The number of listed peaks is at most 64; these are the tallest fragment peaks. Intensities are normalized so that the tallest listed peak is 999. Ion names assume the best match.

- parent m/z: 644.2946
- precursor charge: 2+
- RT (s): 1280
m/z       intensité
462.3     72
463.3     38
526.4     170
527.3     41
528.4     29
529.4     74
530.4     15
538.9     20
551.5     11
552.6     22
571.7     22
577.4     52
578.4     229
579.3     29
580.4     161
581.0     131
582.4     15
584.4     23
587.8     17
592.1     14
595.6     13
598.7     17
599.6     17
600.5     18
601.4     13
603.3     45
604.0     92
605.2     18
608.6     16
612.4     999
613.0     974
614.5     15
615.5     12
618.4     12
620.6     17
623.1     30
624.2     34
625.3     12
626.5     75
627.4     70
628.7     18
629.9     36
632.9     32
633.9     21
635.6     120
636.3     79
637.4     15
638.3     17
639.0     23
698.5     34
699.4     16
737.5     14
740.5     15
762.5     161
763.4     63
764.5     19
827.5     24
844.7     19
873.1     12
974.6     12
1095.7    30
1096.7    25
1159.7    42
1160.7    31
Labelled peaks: 526.4 -> y4; 580.4 -> y10++; 762.5 -> b7; 635.6 -> p-H2O++; 763.4 -> b7 isotope; 1159.7 -> y10; 527.3 -> y4 isotope; 1160.7 -> y10 isotope; 1095.7 -> b10-H2O; 827.5 -> y7
Likeliest peptide: KGQM[Oxidation]SVDGFM[Oxidation]R
ID confidence: 90%
Modifications: oxidation on M4 and oxidation on M10
Intensity explained: 19%
Backbone bonds with an ion: 3 of 10
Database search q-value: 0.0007

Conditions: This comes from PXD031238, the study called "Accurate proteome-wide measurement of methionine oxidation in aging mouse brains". Organism: Mus musculus. Recorded for this sample: strain: C57BL/6; material: brain cortex. Enzyme used for proteolysis: trypsin. Acquisition details: instrument Orbitrap Fusion Lumos, fragmentation CID. Fragments were measured at unit resolution, so match them within 0.5 m/z.